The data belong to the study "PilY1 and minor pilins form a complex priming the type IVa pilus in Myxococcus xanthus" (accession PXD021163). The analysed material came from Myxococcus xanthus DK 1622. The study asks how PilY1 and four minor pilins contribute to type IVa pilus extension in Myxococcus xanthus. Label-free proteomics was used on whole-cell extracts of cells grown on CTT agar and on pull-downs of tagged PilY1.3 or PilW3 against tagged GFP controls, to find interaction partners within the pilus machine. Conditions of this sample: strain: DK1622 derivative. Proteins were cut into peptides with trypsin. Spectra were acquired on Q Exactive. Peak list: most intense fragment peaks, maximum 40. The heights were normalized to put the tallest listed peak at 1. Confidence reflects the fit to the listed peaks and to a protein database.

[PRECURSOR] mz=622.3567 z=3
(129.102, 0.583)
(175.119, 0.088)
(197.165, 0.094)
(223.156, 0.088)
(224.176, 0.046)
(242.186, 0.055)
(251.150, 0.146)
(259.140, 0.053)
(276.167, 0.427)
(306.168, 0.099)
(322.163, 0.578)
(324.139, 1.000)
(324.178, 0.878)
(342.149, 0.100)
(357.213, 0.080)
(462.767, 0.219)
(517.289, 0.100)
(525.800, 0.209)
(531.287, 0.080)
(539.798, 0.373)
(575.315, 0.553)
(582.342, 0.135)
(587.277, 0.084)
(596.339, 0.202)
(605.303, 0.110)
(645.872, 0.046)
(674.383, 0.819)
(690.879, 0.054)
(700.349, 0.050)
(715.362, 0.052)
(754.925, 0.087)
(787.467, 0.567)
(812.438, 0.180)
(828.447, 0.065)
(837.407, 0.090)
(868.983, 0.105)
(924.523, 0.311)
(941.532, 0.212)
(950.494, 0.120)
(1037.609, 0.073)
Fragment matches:
674.383,y6
787.467,y7
575.315,y5
276.167,y2
539.798,b9^2+
924.523,y8
462.767,y8^2+
941.532,b8
596.339,b10^2+
812.438,y14^2+
251.150,LH internal
868.983,y15^2+
175.119,y1
223.156,LH-28 internal
754.925,y13^2+
531.287,b9-17^2+
357.213,b3
1037.609,y9
828.447,b7
242.186,b2
690.879,y12^2+
259.140,y2-17
715.362,b6
645.872,b11^2+
224.176,b2-18
Top candidate: KLDKDDLLHLVGLETR
Reliability: high
Competing matches: none
Calculated mass: 1864.0418 Da | Precursor error: +3.5 ppm | Matched intensity: 54% | Cleavages seen: 12 of 15 | Protein match: YtxH domain-containing protein (MXAN_2720, Q1D8T6) | Species: Myxococcus xanthus